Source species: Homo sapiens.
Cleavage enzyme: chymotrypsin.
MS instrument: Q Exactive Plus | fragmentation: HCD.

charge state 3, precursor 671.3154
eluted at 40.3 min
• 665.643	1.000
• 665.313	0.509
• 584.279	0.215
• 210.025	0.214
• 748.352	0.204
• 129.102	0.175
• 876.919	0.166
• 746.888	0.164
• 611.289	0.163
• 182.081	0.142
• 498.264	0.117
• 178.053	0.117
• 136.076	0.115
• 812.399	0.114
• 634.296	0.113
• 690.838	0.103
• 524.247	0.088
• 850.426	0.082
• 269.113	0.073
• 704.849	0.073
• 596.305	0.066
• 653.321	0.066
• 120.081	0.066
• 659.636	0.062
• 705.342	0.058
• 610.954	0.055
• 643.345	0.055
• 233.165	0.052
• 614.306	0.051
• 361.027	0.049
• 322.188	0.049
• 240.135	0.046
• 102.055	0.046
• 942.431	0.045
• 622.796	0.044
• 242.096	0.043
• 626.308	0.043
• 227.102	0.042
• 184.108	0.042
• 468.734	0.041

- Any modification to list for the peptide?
  None to report.

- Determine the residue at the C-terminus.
  Tyrosine, written Y.

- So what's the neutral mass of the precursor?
  Using (m/z − 1.00728) × 3, the mass is 2010.924 Da.

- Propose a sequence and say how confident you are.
    QMEKDIAMEQERNARY: very strong, 99%

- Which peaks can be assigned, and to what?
  182.08 -> y1, 468.73 -> y7++, 634.30 -> y10++, 690.84 -> y11++, 748.35 -> y12++, 812.40 -> y13++, 876.92 -> y14++, 942.43 -> y15++, 524.25 -> y8-H2O++, 242.10 -> b2-H2O, 665.31 -> precursor-H2O+++, 665.64 -> precursor-NH3+++, 102.06 -> E immonium, 136.08 -> Y immonium

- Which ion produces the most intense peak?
  m/z 665.643: precursor-NH3+++, the whole peptide after loss of ammonia.